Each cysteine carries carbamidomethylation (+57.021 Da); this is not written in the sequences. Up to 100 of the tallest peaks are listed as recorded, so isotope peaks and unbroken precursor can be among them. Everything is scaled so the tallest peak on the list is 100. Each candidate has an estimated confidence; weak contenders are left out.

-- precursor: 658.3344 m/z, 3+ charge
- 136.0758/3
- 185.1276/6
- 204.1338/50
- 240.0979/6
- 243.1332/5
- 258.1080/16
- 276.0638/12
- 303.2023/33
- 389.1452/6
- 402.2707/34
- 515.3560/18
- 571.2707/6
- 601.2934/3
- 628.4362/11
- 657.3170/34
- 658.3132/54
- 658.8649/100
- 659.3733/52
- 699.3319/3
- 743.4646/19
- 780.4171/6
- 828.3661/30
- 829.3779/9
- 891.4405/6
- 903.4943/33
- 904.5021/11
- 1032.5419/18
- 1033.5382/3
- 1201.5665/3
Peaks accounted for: y2 204.1338 | y3 303.2023 | y4 402.2707 | y5 515.3560 | y6 628.4362 | y7 743.4646 | y8 903.4943 | y9 1032.5419 | b2 185.1276 | b5 571.2707 | b6 699.3319 | b7 828.3661 | internal EQ-H2O 240.0979 | internal EL 243.1332 | internal EQ 258.1080 | internal CD 276.0638 | internal CDL 389.1452 | y8 isotope 904.5021 | y9 isotope 1033.5382
Top hit: IAEQEQELECDLIVVGK (confident, 99%)
Theoretical neutral mass: 1971.9823 Da
Error: -0.5 ppm
Explained intensity: 54%
Protein's organism: Pseudomonas putida
Neutral mass: 1971.981 Da

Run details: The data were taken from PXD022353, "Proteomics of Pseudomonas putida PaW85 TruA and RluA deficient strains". The sample material stems from Pseudomonas putida KT2440. Sample conditions: strain: PaW85 (KT2440 isogenic); material: whole cells; genotype: rluA deletion; medium: M9 glucose + casamino acids; time: mid-log phase. Cleavage enzyme: trypsin. Instrument: LTQ Orbitrap XL.